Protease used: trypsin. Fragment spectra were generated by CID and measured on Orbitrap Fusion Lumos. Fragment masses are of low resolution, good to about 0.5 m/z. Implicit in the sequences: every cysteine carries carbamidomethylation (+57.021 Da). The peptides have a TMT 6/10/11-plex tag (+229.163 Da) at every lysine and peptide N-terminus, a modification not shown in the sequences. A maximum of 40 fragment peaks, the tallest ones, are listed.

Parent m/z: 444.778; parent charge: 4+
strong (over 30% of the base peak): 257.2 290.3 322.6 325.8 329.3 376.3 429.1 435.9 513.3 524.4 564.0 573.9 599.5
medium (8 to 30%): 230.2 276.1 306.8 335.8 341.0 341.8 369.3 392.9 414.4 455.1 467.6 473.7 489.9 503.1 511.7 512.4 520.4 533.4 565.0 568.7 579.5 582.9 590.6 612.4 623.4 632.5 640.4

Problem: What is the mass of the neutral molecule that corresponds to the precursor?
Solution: Computed: 1775.083 Da. Method: (m/z − 1.00728) × 4.

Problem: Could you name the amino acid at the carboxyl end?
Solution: That is lysine (K).

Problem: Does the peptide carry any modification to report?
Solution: No, none.

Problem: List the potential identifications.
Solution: VLHASLQSVVHK (0.99)

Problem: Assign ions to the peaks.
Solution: 257.2 y2^2+, 290.3 b3^2+, 325.8 b4^2+, 329.3 b1, 369.3 b5^2+, 376.3 y1, 414.4 a2, 489.9 b7^2+, 513.3 y2, 520.4 y7^2+, 533.4 b8^2+, 564.0 y8^2+, 579.5 b3, 582.9 b9^2+, 599.5 y9^2+, 612.4 y3, 632.5 b10^2+ or b4-H2O

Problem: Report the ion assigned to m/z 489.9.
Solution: You are looking at b7^2+ at m/z 489.9, which corresponds to the first 7 residues (VLHASLQ), charge 2+.

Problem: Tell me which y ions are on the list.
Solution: y1, y2, y3, y7, y8 and y9.